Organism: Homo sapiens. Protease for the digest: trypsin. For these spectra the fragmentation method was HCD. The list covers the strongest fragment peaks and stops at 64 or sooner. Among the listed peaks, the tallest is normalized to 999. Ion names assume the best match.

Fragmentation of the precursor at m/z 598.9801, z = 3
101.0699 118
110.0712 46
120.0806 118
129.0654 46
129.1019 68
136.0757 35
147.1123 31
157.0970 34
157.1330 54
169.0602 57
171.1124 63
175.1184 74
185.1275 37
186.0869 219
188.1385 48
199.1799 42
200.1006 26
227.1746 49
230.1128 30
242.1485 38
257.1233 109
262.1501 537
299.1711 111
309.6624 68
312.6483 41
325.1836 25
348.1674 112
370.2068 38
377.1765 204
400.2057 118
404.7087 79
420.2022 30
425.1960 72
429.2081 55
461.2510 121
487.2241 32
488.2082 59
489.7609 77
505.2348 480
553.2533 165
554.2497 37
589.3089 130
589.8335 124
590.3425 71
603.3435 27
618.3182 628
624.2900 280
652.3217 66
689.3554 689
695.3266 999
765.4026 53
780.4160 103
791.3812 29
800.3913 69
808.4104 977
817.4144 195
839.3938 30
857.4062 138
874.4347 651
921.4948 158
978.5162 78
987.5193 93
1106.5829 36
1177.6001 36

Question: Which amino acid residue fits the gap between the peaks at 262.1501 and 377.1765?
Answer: Peak-to-peak difference 115.0264; matches aspartate (D), residue mass 115.0269.

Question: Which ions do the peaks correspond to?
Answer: 101.0699 imm. Q, 110.0712 imm. H, 129.1019 a1, 157.0970 b1, 157.1330 internal-AL-CO, 171.1124 internal-LG, 175.1184 y1, 185.1275 internal-AL, 186.0869 internal-GQ, 199.1799 internal-LL-CO, 200.1006 internal-QA, 227.1746 internal-LL, 242.1485 internal-LQ, 257.1233 internal-GQA, 262.1501 y2, 299.1711 internal-LGQ, 309.6624 y5 2+, 312.6483 b5 2+, 348.1674 b6 2+, 370.2068 internal-LGQA, 377.1765 y3, 400.2057 y7-H2O 2+, 404.7087 b7 2+, 425.1960 b3, 429.2081 y8-NH3 2+, 461.2510 b8 2+, 487.2241 y4-H2O, 488.2082 y4-NH3, 489.7609 b9 2+, 505.2348 y4, 553.2533 b4, 589.3089 b11 2+, 618.3182 y5, 624.2900 b5, 689.3554 y6, 695.3266 b6, 780.4160 a7, 791.3812 b7-NH3, 800.3913 y7-NH3, 808.4104 b7, 817.4144 y7, 857.4062 y8-NH3, 874.4347 y8, 921.4948 b8, 978.5162 b9, 987.5193 y9, 1106.5829 b10, 1177.6001 b11

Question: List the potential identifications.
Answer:
* (carb)-LMHQAALLGQALQDSR (near certain, 99%)

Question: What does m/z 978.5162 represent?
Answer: The peak at m/z 978.5162 is assigned to b9, which represents the first 9 residues (LMHQAALLG), charge 1+.

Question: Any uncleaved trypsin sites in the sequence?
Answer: Zero.

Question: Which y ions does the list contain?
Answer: y1, y2, y3, y4, y5, y6, y7, y8 and y9.